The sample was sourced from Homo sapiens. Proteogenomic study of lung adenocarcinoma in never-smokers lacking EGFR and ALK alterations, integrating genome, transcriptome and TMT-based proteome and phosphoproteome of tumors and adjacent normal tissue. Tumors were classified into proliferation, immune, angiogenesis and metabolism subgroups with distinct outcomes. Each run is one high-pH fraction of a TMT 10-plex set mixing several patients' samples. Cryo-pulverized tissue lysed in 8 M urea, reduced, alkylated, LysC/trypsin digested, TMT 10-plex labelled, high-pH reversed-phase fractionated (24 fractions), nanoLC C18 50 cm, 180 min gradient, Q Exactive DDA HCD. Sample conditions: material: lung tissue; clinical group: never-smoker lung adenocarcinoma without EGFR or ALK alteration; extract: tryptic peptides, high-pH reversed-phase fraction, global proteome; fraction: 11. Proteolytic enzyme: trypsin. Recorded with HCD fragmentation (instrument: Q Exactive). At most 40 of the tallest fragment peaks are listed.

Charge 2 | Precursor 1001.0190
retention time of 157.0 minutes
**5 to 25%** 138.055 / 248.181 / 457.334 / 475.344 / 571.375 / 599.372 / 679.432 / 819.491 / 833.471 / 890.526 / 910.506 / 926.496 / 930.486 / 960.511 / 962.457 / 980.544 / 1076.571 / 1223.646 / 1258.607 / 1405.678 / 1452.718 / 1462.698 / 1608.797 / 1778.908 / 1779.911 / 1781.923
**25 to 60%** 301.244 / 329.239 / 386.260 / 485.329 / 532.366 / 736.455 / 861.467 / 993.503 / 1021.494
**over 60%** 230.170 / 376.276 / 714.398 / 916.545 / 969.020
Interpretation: [TMT6plex]-VGVNDFC[Carbamidomethyl]PM[Oxidation]GFGVK[TMT6plex]
Match probability: 99%
Mods: a TMT 6/10/11-plex tag on the N-terminus, carbamidomethylation on C7, oxidation on M9 and a TMT 6/10/11-plex tag on K14
Intensity explained: 88%
Cleavages seen: 12 of 13
Observed mass: 2000.023 Da
Ions assigned:
230.170: cleaved tag
301.244: a1+
329.239: b1+
376.276: y1+
386.260: b2+
457.334: a3+
475.344: y2+
485.329: b3+
532.366: y3+
571.375: a4+
599.372: b4+
679.432: y4+
714.398: b5+
736.455: y5+
819.491: y6-CH4SO+
833.471: a6+
861.467: b6+
916.545: y7-CH4SO+
969.020: prec-CH4SO++
980.544: y7+
993.503: a7+
1021.494: b7+
1076.571: y8-CH4SO+
1223.646: y9-CH4SO+
1258.607: b10-CH4SO+
1405.678: b11-CH4SO+
1452.718: y11-CH4SO+
1462.698: b12-CH4SO+
1608.797: y13-CH4SO+